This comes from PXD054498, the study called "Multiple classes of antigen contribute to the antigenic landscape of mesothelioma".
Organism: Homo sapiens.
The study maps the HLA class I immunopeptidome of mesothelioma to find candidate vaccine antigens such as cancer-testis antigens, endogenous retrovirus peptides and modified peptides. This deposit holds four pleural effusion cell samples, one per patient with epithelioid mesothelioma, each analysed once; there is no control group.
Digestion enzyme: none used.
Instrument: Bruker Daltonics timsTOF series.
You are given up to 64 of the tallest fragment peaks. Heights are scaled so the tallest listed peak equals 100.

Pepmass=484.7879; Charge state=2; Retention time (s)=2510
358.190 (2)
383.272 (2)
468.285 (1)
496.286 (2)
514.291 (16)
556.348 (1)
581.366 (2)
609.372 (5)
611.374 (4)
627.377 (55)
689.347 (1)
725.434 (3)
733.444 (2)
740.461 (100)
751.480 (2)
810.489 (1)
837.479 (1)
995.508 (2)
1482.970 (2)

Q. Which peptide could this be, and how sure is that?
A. DILLRPEL - fairly confident; or DLIIRPLE - doubtful
Another sequence also explains some of the peaks.

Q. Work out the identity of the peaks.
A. 358.19 [y3], 383.27 [internal-LLR], 496.29 [y4-H2O], 514.29 [y4], 609.37 [y5-H2O], 611.37 [b5], 627.38 [y5], 740.46 [y6], 837.48 [b7]

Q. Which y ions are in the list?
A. y3, y4, y5 and y6.

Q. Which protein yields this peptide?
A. NADH-cytochrome b5 reductase 3 (CYB5R3, P00387), residues 215 to 222.

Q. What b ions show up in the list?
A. b5 and b7.